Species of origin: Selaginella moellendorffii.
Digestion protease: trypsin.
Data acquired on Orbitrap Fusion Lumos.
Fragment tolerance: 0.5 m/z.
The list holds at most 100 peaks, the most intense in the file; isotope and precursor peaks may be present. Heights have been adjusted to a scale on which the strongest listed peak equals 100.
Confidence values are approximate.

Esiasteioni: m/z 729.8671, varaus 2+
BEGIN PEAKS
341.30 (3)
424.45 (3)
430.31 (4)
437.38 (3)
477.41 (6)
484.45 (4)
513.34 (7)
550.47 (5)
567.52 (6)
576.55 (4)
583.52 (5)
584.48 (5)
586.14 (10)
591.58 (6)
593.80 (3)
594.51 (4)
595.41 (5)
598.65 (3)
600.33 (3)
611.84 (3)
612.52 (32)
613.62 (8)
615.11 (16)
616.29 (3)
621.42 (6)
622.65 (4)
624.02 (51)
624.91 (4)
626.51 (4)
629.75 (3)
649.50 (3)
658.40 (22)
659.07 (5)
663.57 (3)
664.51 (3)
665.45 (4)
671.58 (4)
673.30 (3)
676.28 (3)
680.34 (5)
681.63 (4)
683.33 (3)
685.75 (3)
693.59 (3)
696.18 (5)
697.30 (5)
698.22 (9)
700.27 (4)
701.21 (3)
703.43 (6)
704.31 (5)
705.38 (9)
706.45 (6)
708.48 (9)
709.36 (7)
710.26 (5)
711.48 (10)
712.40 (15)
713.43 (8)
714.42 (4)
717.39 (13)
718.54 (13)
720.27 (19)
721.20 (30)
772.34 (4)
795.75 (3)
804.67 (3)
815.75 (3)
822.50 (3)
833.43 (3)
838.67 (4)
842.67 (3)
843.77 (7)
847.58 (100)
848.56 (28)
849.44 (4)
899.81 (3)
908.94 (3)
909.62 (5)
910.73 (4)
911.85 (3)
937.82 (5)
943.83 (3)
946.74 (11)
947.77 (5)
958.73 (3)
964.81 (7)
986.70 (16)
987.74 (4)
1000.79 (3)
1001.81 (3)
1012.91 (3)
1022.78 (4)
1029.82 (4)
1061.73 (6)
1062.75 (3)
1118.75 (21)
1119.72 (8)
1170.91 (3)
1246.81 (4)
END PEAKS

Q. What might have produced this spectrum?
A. IVQGDVPEALM[Oxidation]DR
Confidence: 0.99

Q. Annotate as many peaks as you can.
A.
847.58,y7
624.02,y11²⁺
612.52,b6
721.20,prec-H2O²⁺
848.56,y7+i
1118.75,y10
615.11,y11-H2O²⁺
946.74,y8
613.62,b6+i
1119.72,y10+i
513.34,b5
621.42,y5
1061.73,y9
550.47,y4
947.77,y8+i
595.41,b6-NH3
909.62,b9
1022.78,b10
1246.81,y11
594.51,b6-H2O
838.67,b8
437.38,y3
341.30,b3
1062.75,y9+i

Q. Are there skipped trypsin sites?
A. Count: 0.

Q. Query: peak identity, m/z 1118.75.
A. The ion observed at m/z 1118.75 is y10. It represents the last 10 residues (GDVPEALMDR), charge 1+.